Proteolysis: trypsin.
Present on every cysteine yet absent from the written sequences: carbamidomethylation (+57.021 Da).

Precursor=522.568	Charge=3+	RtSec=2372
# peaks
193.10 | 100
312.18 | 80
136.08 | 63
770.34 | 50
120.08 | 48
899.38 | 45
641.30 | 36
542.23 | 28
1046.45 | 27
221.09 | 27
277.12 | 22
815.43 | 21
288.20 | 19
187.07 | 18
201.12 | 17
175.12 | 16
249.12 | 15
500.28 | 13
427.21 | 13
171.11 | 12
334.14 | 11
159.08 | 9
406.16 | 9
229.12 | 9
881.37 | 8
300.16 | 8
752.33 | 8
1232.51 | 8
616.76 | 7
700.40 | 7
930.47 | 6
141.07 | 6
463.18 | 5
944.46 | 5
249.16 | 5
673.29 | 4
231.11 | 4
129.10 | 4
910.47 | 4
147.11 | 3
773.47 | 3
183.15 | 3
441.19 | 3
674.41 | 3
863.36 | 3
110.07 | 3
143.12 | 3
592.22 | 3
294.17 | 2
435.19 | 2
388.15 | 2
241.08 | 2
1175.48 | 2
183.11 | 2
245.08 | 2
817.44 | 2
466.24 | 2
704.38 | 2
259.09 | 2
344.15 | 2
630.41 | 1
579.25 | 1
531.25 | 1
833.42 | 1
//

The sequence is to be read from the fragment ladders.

At charge 3+, a precursor m/z of 522.568 gives a neutral mass of 1564.682 Da.

From a start of water plus a proton (19.018), the y ions read from the C-terminal end:
y1 175.12: +156.10 = R
y2 312.18: +137.06 = H
y3 427.21: +115.03 = D
y4 542.23: +115.02 = D
y5 641.30: +99.07 = V
y6 770.34: +129.04 = E
y7 899.38: +129.04 = E
y8 1046.45: +147.07 = F
y 1232.51: +186.06 = a mass that would fit W, or A + D, or E + G
The gap from the last y ion to the whole peptide (MH+) is 333.18, which corresponds to residues not identified by this step

Partial sequence: [333.18][186.06]FEEVDDHR.

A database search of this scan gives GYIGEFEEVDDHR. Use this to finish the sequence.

Gap 333.18 -> GYI (333.169)
Gap 186.06 -> GE (186.064)
Whole peptide: calculated 1564.679 Da, measured 1564.682.

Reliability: very high
Explained peaks:
mz,ion
110.07,imm. H
120.08,imm. F
136.08,imm. Y
143.12,int(IG-CO)
159.08,int(GE-CO)
171.11,int(IG)
175.12,y1+
187.07,int(GE)
193.10,a2+
201.12,int(EV-CO)
221.09,b2+
229.12,int(EV)
249.12,int(EF-CO)
277.12,int(EF)
294.17,y2-H2O+
300.16,int(IGE)
312.18,y2+
334.14,int(GEF)
344.15,int(EVD)
388.15,int(EFE-H2O)
406.16,int(EFE)
427.21,y3+
441.19,y7-H2O++
463.18,int(GEFE)
542.23,y4+
579.25,y9-H2O++
616.76,y10++
641.30,y5+
752.33,y6-H2O+
770.34,y6+
881.37,y7-H2O+
899.38,y7+
1046.45,y8+
1232.51,y10+